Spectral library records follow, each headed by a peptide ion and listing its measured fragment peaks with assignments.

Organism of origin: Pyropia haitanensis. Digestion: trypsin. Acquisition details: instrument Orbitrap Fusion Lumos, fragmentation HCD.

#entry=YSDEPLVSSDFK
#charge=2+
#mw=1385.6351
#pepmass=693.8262
m/z | rel. int. | Annotation
129.103 | 14.2 | y1-18
136.075 | 100.0 | imm(Y)
155.597 | 8.1 | 
166.914 | 7.4 | 
175.119 | 15.7 | 
178.216 | 56.0 | 
178.254 | 19.8 | 
178.432 | 8.0 | 
183.080 | 7.0 | 
183.149 | 7.3 | internal PL-28
185.164 | 9.6 | internal LV-28
196.144 | 9.1 | 
197.126 | 13.2 | 
208.963 | 9.1 | 
211.143 | 11.1 | internal PL
213.159 | 13.5 | internal LV
223.106 | 24.1 | a2
242.270 | 8.7 | 
251.103 | 11.3 | b2
287.810 | 9.4 | 
294.180 | 21.0 | y2
348.115 | 13.1 | b3-18
366.126 | 23.1 | b3
496.245 | 10.7 | y4
555.260 | 10.3 | 
583.275 | 40.9 | y5
588.305 | 13.7 | 
682.336 | 25.4 | y6
700.410 | 16.6 | 
892.478 | 86.0 | y8
905.488 | 19.0 | 
1103.609 | 25.0 | 
1136.539 | 19.8 | y10
1137.559 | 20.5 | 
1177.585 | 11.4 | 
1223.594 | 16.2 | y11
END
Chance of being right: 0.99

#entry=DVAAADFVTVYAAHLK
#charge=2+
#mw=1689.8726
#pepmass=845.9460
m/z | rel. int. | Annotation
143.118 | 14.1 | 
169.097 | 38.0 | 
171.113 | 14.5 | 
175.119 | 15.7 | 
178.214 | 43.6 | 
178.253 | 17.6 | 
186.124 | 12.1 | 
187.108 | 36.2 | a2
215.103 | 38.3 | b2
242.148 | 17.8 | internal VAA
258.107 | 11.4 | internal AAD
286.141 | 59.0 | b3
287.165 | 10.1 | 
315.167 | 12.2 | 
316.165 | 27.5 | 
329.151 | 12.2 | 
357.179 | 18.7 | b4
364.157 | 9.6 | 
393.214 | 8.7 | 
397.258 | 15.7 | y3
416.255 | 10.6 | 
431.195 | 100.0 | 
443.201 | 8.6 | 
468.294 | 17.4 | y4
488.244 | 17.5 | 
504.259 | 8.0 | 
514.238 | 11.2 | 
532.246 | 25.7 | 
539.332 | 11.7 | y5
602.330 | 16.7 | 
630.332 | 9.5 | 
650.310 | 8.4 | 
697.304 | 9.0 | 
702.398 | 20.1 | y6
715.322 | 11.1 | 
733.323 | 20.6 | 
801.452 | 15.0 | y7
818.412 | 63.6 | 
828.399 | 12.5 | 
902.516 | 38.3 | y8
917.467 | 10.7 | 
1001.578 | 19.5 | y9
1002.567 | 17.4 | 
1026.483 | 8.9 | 
1027.509 | 17.2 | 
1037.585 | 7.9 | 
1044.531 | 14.0 | 
1045.517 | 12.5 | 
1148.644 | 15.2 | y10
1149.667 | 16.1 | 
1151.556 | 8.5 | 
1222.616 | 12.7 | 
1227.610 | 17.4 | 
1244.623 | 11.1 | 
1263.675 | 18.3 | y11
1264.704 | 25.5 | 
1265.651 | 9.6 | 
1293.665 | 9.7 | 
1334.722 | 16.1 | y12
1335.714 | 22.3 | y12 iso1
1405.733 | 10.1 | y13
1406.755 | 9.8 | 
1638.837 | 9.2 | 
1639.786 | 9.3 | 
END
Chance of being right: 0.99

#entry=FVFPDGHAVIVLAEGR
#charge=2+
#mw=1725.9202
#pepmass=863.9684
m/z | rel. int. | Annotation
148.186 | 4.9 | 
158.090 | 4.2 | y1-17
158.437 | 3.5 | 
175.118 | 10.0 | y1
178.241 | 22.0 | 
195.087 | 3.8 | internal GH
219.149 | 49.4 | a2
232.141 | 17.0 | y2
247.144 | 45.4 | b2
266.120 | 4.2 | 
349.193 | 4.7 | 
361.180 | 6.7 | y3
379.173 | 10.1 | 
389.180 | 4.3 | 
407.167 | 10.2 | internal PDGH
432.221 | 12.0 | y4
441.985 | 4.5 | 
460.186 | 5.2 | 
478.208 | 17.7 | internal PDGHA
526.240 | 6.6 | 
532.823 | 7.4 | y10(2+)
543.820 | 5.6 | 
545.307 | 13.8 | y5
554.229 | 4.4 | 
561.308 | 8.1 | 
577.279 | 12.0 | internal PDGHAV
618.851 | 5.6 | 
625.271 | 4.8 | 
644.374 | 26.7 | y6
658.367 | 10.5 | y13-18(2+)
667.369 | 64.7 | y13(2+)
724.326 | 7.0 | 
731.909 | 7.5 | 
732.384 | 6.5 | y14-17(2+)
740.903 | 46.2 | y14(2+)
757.461 | 42.2 | y7
758.452 | 9.0 | 
837.431 | 7.3 | 
843.438 | 6.8 | 
856.528 | 55.2 | y8
927.563 | 72.1 | y9
970.483 | 5.9 | b9
1064.624 | 13.2 | y10
1121.647 | 37.2 | y11
1157.522 | 5.3 | 
1236.676 | 24.2 | y12
1286.739 | 7.6 | 
1333.725 | 100.0 | y13
1480.797 | 20.2 | y14
1481.778 | 16.2 | 
END
Chance of being right: 0.99

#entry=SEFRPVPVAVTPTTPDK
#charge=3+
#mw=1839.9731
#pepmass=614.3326
m/z | rel. int. | Annotation
147.114 | 15.0 | y1
157.063 | 15.9 | 
161.148 | 12.7 | 
169.097 | 16.5 | 
169.132 | 16.6 | 
171.113 | 15.8 | 
173.498 | 16.5 | 
178.230 | 99.0 | 
198.520 | 18.0 | 
203.122 | 17.1 | 
274.108 | 24.6 | 
316.117 | 23.1 | 
318.096 | 41.9 | 
329.670 | 27.3 | y6(2+)
357.067 | 19.5 | 
359.195 | 57.8 | y3
392.194 | 22.5 | 
407.216 | 37.1 | b7(2+)
412.235 | 33.7 | 
426.220 | 17.4 | 
444.355 | 20.1 | 
480.219 | 18.7 | 
515.236 | 22.3 | 
567.241 | 24.8 | 
596.302 | 27.7 | 
597.294 | 23.4 | 
634.325 | 23.5 | 
658.342 | 65.7 | y6
659.336 | 30.7 | 
697.366 | 38.9 | 
716.376 | 64.2 | b6
759.375 | 35.8 | y7
797.390 | 38.3 | 
798.375 | 26.6 | 
828.407 | 100.0 | 
829.398 | 57.5 | 
884.432 | 25.1 | 
912.477 | 43.3 | b8
941.496 | 60.6 | 
945.432 | 29.4 | 
983.537 | 64.4 | b9
984.525 | 50.8 | 
996.479 | 25.2 | 
1025.476 | 28.8 | 
1212.602 | 39.2 | 
1313.733 | 25.2 | 
1314.629 | 33.8 | 
END
Chance of being right: 0.99

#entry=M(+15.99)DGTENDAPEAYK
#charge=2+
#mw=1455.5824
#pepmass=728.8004
m/z | rel. int. | Annotation
129.102 | 21.1 | y1-18
130.086 | 11.2 | y1-17
136.076 | 14.1 | imm(Y)
147.112 | 21.4 | y1
178.231 | 43.7 | 
199.070 | 13.2 | b2-64
217.065 | 22.1 | 
227.102 | 10.9 | internal PE
244.129 | 12.8 | 
256.094 | 12.5 | b3-64
263.070 | 52.8 | b2
284.087 | 9.9 | 
298.141 | 34.0 | internal APE
310.177 | 33.0 | y2
320.092 | 24.3 | b3
373.212 | 10.4 | 
381.214 | 32.3 | y3
403.133 | 13.8 | b4-18
408.596 | 8.9 | 
414.239 | 37.6 | 
421.138 | 12.8 | b4
461.203 | 11.2 | internal PEAY
532.188 | 9.6 | 
559.278 | 18.2 | 
607.311 | 100.0 | y5
630.316 | 20.9 | 
660.796 | 12.3 | 
678.348 | 57.8 | y6
679.336 | 17.2 | 
701.394 | 15.1 | 
711.361 | 16.7 | 
793.383 | 29.8 | y7
794.367 | 11.5 | 
890.384 | 15.4 | y8-17
907.413 | 45.2 | y8
908.433 | 21.4 | 
1018.446 | 12.9 | y9-18
1036.468 | 40.8 | y9
1137.519 | 19.7 | y10
1194.542 | 33.0 | y11
1309.560 | 17.5 | y12
1310.578 | 17.9 | 
END
Chance of being right: 0.99